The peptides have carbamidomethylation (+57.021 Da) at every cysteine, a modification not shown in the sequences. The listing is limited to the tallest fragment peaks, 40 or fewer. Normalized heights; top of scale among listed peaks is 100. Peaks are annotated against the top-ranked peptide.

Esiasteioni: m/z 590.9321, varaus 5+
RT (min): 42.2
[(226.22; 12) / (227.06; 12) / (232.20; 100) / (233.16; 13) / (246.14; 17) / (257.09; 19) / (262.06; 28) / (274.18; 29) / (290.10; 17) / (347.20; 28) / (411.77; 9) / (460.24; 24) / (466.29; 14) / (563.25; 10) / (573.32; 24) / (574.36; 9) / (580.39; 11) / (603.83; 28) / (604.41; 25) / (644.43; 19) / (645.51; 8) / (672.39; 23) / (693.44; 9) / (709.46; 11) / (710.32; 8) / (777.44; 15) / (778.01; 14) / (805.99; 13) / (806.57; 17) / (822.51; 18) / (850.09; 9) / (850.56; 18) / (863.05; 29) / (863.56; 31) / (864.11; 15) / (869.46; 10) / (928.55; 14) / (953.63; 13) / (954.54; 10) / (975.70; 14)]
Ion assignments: no assignments
Putative peptide: not identified
Observed mass: 2949.624 Da

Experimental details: The origin of the sample is Homo sapiens. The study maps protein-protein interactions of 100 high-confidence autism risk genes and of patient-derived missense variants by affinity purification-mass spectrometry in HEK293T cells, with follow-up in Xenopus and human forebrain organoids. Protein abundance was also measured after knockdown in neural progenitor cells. Experimental condition: method: Orbitrap Fusion Lumos, label-free. Protein cleavage by trypsin. Spectra were acquired by HCD fragmentation. MS2 resolution: low (0.5 m/z tolerance).